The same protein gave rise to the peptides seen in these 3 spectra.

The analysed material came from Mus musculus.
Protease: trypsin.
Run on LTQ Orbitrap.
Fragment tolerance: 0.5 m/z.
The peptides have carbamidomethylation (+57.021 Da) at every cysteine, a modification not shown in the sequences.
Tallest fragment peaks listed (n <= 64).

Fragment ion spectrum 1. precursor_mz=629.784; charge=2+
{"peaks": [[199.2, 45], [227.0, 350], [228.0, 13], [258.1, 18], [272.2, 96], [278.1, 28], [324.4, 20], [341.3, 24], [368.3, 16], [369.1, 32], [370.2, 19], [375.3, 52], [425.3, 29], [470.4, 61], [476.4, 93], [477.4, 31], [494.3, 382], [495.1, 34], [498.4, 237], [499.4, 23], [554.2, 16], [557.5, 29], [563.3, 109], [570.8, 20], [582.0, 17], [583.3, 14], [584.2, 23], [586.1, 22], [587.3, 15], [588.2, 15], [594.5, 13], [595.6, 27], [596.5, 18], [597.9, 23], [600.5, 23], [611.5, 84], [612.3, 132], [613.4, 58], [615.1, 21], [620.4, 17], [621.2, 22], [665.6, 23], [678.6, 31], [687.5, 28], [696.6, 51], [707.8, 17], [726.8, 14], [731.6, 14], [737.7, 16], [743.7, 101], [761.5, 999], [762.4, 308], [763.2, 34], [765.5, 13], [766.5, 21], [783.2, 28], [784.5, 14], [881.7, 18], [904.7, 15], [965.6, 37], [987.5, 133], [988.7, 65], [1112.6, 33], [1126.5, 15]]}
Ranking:
1) [Gln->pyro-Glu]-QCPEPTSTVEK (prob. 99%)
Interpreted peaks: 272.2 -> b2, 341.3 -> a3, 369.1 -> b3, 375.3 -> y3, 470.4 -> a4, 476.4 -> y4, 477.4 -> y4 isotope, 494.3 -> y9++, 498.4 -> b4, 499.4 -> b4 isotope, 563.3 -> y5, 761.5 -> y7, 762.4 -> y7 isotope, 766.5 -> b7-NH3, 783.2 -> b7, 965.6 -> b9-H2O, 987.5 -> y9, 988.7 -> y9 isotope, 1112.6 -> b10

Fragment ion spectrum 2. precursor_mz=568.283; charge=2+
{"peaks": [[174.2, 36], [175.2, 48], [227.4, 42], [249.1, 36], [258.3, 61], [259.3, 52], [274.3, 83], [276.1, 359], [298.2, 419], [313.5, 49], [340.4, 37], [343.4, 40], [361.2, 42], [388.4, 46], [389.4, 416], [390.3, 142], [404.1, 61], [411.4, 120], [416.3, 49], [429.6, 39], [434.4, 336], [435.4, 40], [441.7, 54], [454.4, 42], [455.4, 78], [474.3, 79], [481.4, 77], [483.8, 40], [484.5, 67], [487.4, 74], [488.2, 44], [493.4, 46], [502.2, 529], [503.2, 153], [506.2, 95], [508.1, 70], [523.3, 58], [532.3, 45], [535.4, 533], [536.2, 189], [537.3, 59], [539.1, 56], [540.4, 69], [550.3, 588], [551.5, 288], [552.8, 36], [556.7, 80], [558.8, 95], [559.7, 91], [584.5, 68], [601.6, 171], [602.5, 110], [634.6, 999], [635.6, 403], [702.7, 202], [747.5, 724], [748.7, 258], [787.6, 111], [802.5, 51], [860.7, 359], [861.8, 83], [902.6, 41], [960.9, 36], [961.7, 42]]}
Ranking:
1) DCIIVTCVR (prob. 99%)
Interpreted peaks: 175.2 -> y1, 258.3 -> b2-H2O, 274.3 -> y2, 276.1 -> b2, 361.2 -> a3, 389.4 -> b3, 390.3 -> b3 isotope, 434.4 -> y3, 435.4 -> y3 isotope, 484.5 -> b4-H2O, 535.4 -> y4, 536.2 -> y4 isotope, 601.6 -> b5, 634.6 -> y5, 635.6 -> y5 isotope, 702.7 -> b6, 747.5 -> y6, 860.7 -> y7, 861.8 -> y7 isotope, 961.7 -> b8

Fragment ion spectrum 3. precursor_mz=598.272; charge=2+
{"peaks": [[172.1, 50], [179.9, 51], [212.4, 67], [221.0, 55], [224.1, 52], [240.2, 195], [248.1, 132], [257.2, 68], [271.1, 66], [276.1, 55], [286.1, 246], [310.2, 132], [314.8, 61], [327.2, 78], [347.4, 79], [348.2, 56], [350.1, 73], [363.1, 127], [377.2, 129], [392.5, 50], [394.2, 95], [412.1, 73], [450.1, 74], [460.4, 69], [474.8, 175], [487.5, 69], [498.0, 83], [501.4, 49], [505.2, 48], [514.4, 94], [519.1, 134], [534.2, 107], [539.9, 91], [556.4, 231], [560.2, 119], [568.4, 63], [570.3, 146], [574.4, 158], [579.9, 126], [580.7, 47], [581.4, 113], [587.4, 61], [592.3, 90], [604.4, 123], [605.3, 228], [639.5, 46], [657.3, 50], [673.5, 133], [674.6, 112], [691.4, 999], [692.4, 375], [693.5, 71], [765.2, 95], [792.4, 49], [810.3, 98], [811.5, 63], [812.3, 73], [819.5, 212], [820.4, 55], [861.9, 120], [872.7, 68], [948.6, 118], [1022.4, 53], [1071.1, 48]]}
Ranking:
1) SCEKSPGSTSR (prob. 99%)
Interpreted peaks: 248.1 -> b2, 363.1 -> y3, 377.2 -> b3, 474.8 -> y9++, 505.2 -> b4, 587.4 -> y6-NH3, 592.3 -> b5, 604.4 -> y6, 673.5 -> y7-H2O, 691.4 -> y7, 692.4 -> y7 isotope, 819.5 -> y8, 820.4 -> y8 isotope, 948.6 -> y9

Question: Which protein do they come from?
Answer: Probable helicase senataxin (Setx, A2AKX3).